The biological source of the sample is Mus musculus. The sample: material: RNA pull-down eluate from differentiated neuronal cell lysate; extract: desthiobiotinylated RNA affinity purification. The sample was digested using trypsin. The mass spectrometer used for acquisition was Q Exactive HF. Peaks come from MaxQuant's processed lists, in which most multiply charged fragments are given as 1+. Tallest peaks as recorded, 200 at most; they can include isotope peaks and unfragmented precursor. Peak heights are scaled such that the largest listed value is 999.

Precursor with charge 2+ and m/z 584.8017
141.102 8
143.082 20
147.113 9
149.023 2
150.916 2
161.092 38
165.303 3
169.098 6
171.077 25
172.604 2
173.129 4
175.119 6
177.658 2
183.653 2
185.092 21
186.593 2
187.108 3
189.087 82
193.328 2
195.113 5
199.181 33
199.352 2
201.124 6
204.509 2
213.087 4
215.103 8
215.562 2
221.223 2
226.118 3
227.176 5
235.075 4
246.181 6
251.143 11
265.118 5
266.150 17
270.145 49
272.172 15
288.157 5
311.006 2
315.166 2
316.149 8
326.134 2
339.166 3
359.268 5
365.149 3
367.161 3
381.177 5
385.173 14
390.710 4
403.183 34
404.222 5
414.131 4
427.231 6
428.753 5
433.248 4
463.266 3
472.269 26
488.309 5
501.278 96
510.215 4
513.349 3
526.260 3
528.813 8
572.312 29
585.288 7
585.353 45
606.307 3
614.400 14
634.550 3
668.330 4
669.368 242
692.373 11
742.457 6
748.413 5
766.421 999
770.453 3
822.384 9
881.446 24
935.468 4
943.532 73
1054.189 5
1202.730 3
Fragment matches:
- y4+, 404.222
- y5+ +P, 501.278
- y6+ +A, 572.312
- y7+ +P, 669.368
- y8+ +P, 766.421
- y9+ +D, 881.446
- b2+ +ST, 189.087
- b3+ +V, 288.157
- b4+ +D, 403.183
- b7+ +PPA, 668.330
- y8-H2O+, 748.413
- b2-H2O+, 171.077
- b3-H2O+, 270.145
- b4-H2O+, 385.173
- a2+, 161.092
- int. PA-CO, 141.102
- int. PA, 169.098
- int. TV-CO, 173.129
- int. PS, 185.092
- int. VD-CO, 187.108
- int. PP, 195.113
- int. TV, 201.124
- int. DP, 213.087
- int. VD, 215.103
- int. PPA, 266.150
- int. TVD, 316.149
- int. DPPA, 381.177
Call: STVDPPAPSAGR[Methyl]
P(correct): 85%
Lower-ranked matches: another sequence or form, probability 15%
Mass error: +0.4 ppm
Share of listed intensity explained: 80%
Protein: T-complex protein 1 subunit eta (Cct7, P80313)
Position in protein: 525-536
Protein's organism: Mus musculus
Order not fixed by the main ion series: S1-T2, S9-R12